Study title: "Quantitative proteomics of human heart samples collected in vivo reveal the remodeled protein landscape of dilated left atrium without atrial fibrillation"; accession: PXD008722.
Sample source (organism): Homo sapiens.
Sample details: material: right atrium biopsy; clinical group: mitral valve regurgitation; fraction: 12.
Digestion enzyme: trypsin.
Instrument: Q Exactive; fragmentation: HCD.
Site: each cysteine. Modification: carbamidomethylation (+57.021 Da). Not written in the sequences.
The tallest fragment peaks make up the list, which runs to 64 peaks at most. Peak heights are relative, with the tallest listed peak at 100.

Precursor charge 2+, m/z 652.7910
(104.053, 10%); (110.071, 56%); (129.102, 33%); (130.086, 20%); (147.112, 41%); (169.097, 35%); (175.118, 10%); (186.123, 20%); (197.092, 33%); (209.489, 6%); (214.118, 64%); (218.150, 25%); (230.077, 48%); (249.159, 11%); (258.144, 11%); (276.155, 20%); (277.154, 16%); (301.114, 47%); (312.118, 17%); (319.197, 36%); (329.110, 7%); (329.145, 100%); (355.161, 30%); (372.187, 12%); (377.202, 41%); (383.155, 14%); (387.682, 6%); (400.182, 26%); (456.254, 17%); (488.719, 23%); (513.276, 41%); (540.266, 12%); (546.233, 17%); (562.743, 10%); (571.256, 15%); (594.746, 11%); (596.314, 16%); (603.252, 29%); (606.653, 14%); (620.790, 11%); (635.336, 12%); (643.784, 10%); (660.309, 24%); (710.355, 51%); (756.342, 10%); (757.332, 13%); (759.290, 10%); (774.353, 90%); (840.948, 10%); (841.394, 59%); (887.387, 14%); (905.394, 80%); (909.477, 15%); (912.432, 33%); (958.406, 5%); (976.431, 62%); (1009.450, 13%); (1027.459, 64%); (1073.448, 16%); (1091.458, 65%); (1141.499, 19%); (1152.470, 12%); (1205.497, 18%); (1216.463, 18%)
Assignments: 147.112: y1 | 218.150: y2 | 319.197: y3 | 456.254: y4 | 513.276: y5 | 660.309: y6 | 774.353: y7 | 387.682: y7 2+ | 905.394: y8 | 976.431: y9 | 488.719: y9 2+ | 1091.458: y10 | 546.233: y10 2+ | 1205.497: y11 | 603.252: y11 2+ | 214.118: b2 | 329.145: b3 | 400.182: b4 | 129.102: y1-H2O | 130.086: y1-NH3 | 596.314: y6-CH4SO | 710.355: y7-CH4SO | 756.342: y7-H2O | 757.332: y7-NH3 | 841.394: y8-CH4SO | 887.387: y8-H2O | 912.432: y9-CH4SO | 1027.459: y10-CH4SO | 1073.448: y10-H2O | 1141.499: y11-CH4SO | 571.256: y11-CH4SO 2+ | 594.746: y11-NH3 2+ | 197.092: b2-NH3 | 312.118: b3-NH3 | 383.155: b4-NH3 | 186.123: a2 | 372.187: a4 | 620.790: parent-CH4SO 2+ | 643.784: parent-H2O 2+ | 230.077: int(ND) | 301.114: int(NDA) | 104.053: imm. M | 110.071: imm. H
Top candidate: VNDAMNM(ox)GHTAK - 0.99
Modifications: oxidation on M7
Chemical formula: C51H85N17O19S2
Calculated mass: 1303.5649 Da
Source protein: Ubiquinone biosynthesis protein COQ9, mitochondrial (COQ9, O75208)
Residues: 277-288
Observed mass: 1303.567 Da